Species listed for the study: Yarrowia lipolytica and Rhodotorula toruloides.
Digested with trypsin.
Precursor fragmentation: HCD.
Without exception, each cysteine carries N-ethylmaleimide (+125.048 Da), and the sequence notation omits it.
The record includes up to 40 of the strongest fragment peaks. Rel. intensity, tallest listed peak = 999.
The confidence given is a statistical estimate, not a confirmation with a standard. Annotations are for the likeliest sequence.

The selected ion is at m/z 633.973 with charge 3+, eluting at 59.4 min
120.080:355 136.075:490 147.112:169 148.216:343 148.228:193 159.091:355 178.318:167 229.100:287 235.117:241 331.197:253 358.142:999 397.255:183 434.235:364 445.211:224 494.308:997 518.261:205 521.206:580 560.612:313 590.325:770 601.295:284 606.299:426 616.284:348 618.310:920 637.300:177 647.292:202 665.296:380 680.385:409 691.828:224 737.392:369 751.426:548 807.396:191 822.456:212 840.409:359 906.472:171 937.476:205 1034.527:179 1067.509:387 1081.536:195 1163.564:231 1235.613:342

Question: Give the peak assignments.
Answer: 147.112 [y(1)]; 397.255 [y(3)]; 494.308 [y(4)]; 680.385 [y(5)]; 751.426 [y(6)]; 822.456 [y(7)]; 937.476 [y(8)]; 1081.536 [y(10)]; 1235.613 [y(12)]; 618.310 [y(12) 2+]; 691.828 [y(13) 2+]; 840.409 [y(16) 2+]; 560.612 [y(16) 3+]; 518.261 [b(5)]; 665.296 [b(6)]; 601.295 [b(6)-CH4SO]; 647.292 [b(6)-H2O]; 637.300 [a(6)]; 235.117 [int(PH)]; 445.211 [int(PSLM(+15.99))]; 136.075 [imm Y]; 159.091 [imm W]

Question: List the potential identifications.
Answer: YGPSLM(+15.99)PGGSN(+0.98)AAWPHIK (0.98)